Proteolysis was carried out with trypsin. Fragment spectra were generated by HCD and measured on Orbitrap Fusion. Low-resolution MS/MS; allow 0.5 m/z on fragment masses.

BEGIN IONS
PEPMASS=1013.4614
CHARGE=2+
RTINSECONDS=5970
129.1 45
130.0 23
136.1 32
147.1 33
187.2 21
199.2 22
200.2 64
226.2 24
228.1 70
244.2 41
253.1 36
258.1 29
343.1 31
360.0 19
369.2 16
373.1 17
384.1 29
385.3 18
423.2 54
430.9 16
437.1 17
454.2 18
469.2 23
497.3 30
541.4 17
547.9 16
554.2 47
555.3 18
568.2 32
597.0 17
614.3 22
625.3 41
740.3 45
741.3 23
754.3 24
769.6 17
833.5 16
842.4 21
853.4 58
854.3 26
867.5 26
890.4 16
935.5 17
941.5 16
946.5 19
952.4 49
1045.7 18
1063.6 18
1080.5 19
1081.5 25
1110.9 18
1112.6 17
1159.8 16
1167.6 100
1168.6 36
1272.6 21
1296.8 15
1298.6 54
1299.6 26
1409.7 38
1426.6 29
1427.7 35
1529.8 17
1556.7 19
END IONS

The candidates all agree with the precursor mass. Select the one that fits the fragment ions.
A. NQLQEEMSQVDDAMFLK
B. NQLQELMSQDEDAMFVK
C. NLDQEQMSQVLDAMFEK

Choice C, NLDQEQMSQVLDAMFEK.

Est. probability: 90%
Assigned peaks:
129.1 y1-H2O
147.1 y1
200.2 a2
228.1 b2
258.1 y2-H2O
343.1 b3
423.2 y3
454.2 b4-NH3
554.2 y4
555.3 y4 iso1
625.3 y5
740.3 y6
741.3 y6 iso1
833.5 y14-H2O++
842.4 b7-NH3 or y14++
853.4 y7
854.3 y7 iso1
935.5 y8-NH3
952.4 y8
1063.6 y9-NH3
1080.5 y9
1167.6 y10
1168.6 y10 iso1
1298.6 y11
1299.6 y11 iso1
1426.6 y12